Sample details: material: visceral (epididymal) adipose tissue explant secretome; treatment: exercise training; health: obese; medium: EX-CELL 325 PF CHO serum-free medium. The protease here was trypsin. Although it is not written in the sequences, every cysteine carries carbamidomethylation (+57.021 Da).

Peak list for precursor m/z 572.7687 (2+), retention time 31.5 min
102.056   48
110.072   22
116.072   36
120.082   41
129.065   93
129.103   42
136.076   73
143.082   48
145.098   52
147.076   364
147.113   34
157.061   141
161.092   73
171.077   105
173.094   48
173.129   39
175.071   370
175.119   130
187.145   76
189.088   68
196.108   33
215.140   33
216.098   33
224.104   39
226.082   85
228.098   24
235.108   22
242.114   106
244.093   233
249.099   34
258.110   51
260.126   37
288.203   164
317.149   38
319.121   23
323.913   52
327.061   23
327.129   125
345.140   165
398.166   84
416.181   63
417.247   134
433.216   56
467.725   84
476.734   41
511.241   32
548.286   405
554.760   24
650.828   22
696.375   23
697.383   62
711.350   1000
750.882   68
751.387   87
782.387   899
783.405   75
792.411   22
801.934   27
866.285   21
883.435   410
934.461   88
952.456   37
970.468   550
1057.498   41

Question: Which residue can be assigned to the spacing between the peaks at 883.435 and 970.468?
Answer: The residue mass of serine (S) is 87.032, which matches the gap of 87.033.

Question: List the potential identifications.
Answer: SSSTAYMELR (99%)

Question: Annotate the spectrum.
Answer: 711.350 is y5; 782.387 is y6; 970.468 is y8; 883.435 is y7; 548.286 is y4; 175.071 is b2; 147.076 is a2; 244.093 is b3-H2O; 345.140 is b4-H2O; 288.203 is y2; 157.061 is b2-H2O; 417.247 is y3; 175.119 is y1; 242.114 is int STA-H2O; 171.077 is int ST-H2O; 136.076 is imm Y; 161.092 is int ST-CO; 189.088 is int ST; 416.181 is b5-H2O; 433.216 is y7-H2O++; 145.098 is int TA-CO; 173.094 is int TA; 102.056 is imm E; 476.734 is y8-H2O++; 1057.498 is y9; 952.456 is y8-H2O; 260.126 is int STA; 235.108 is int AY

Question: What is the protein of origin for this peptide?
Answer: Immmunoglobulin heavy chain variable region (U5JE79), residues 63 to 72; it is shared, with other genes numbering 33.